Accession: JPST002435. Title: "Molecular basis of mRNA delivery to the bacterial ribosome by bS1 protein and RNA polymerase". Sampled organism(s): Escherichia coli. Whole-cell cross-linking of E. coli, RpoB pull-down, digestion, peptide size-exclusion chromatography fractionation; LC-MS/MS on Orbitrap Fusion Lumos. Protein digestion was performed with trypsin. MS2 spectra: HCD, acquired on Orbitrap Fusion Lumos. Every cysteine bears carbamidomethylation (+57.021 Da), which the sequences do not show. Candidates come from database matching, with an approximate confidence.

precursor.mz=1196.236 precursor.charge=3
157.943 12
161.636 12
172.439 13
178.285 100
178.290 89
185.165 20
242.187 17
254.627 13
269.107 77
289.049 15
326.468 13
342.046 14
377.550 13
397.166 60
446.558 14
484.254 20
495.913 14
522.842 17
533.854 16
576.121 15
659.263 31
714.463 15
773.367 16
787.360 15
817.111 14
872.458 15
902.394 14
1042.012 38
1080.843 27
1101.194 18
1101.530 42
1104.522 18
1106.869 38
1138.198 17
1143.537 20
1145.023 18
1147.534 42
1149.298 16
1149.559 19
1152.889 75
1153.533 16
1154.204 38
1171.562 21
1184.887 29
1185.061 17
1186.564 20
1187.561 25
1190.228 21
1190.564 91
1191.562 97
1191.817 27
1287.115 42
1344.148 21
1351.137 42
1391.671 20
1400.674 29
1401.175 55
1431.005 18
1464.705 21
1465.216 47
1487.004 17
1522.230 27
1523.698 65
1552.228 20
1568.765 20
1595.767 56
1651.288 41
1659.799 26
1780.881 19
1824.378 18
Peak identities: 484.254 -> y4+; 773.367 -> y7+ +MTG; 1171.562 -> y21++; 1351.137 -> y24++ +EMV; 1400.674 -> y25++ +V; 1464.705 -> y26++ +K; 1522.230 -> y27++ +D; 1595.767 -> y28++ +F; 1659.799 -> y29++ +Q; 1106.869 -> y29+++; 269.107 -> b2+ +MH; 397.166 -> b3+ +Q; 659.263 -> b5+ +FD; 787.360 -> b6+ +K; 1042.012 -> b17++; 1186.564 -> b20++ +SMA; 1523.698 -> b26++; 1552.228 -> b27++ +G; 1391.671 -> y25-H2O++; 1651.288 -> y29-NH3++; 1568.765 -> b13-NH3+; 1190.228 -> precursor-H2O+++; 1190.564 -> precursor-NH3+++; 1401.175 -> y25++ isotope; 1465.216 -> y26++ isotope
Interpretation: MHQFDKVEMVQIVRPEDSMAALEEMTGHAEK
Posterior probability: 90%
Calculated mass: 3585.6724 Da
Share of listed intensity explained: 44%
Cleavages seen: 12 of 30
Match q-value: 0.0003
Protein match: Serine--tRNA ligase (serS, P0A8L3)
Protein's organism: Escherichia coli
Observed mass: 3585.686 Da